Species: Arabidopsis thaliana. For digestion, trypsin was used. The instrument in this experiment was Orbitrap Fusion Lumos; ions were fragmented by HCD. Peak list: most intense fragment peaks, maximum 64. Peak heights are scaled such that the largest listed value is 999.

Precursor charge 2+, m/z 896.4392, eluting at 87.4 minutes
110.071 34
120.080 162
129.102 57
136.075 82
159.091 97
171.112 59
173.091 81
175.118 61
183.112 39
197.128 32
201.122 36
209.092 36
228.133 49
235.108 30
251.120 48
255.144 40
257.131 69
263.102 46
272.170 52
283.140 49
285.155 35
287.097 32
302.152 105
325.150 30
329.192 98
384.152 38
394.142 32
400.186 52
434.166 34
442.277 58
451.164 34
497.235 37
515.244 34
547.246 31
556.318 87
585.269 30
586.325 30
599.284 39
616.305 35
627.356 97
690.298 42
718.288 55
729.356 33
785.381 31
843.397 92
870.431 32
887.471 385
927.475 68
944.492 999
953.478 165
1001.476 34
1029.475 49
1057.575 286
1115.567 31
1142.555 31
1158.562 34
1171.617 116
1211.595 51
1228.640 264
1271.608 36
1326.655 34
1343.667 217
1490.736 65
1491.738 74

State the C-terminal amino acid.
Arginine [R].

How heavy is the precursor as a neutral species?
Computed: 1790.864 Da. Method: (m/z − 1.00728) × 2.

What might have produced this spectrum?
1) LGMFDGNLGPYANLGPR, 0.90

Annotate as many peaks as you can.
m/z 120.080: immonium F
m/z 136.075: immonium Y
m/z 171.112: b_2
m/z 175.118: y_1
m/z 228.133: internal-NL
m/z 235.108: internal-YA
m/z 255.144: y_2-NH3
m/z 263.102: internal-FD
m/z 272.170: y_2
m/z 285.155: internal-GNL
m/z 287.097: internal-DGN
m/z 302.152: b_3
m/z 329.192: y_3
m/z 394.142: internal-MFD
m/z 434.166: internal-FDGN
m/z 442.277: y_4
m/z 451.164: internal-GMFD
m/z 556.318: y_5
m/z 616.305: internal-PYANLG
m/z 627.356: y_6
m/z 718.288: b_7-NH3
m/z 887.471: y_8
m/z 944.492: y_9
m/z 1057.575: y_10
m/z 1171.617: y_11
m/z 1228.640: y_12
m/z 1343.667: y_13
m/z 1490.736: y_14
m/z 1491.738: y_14 iso1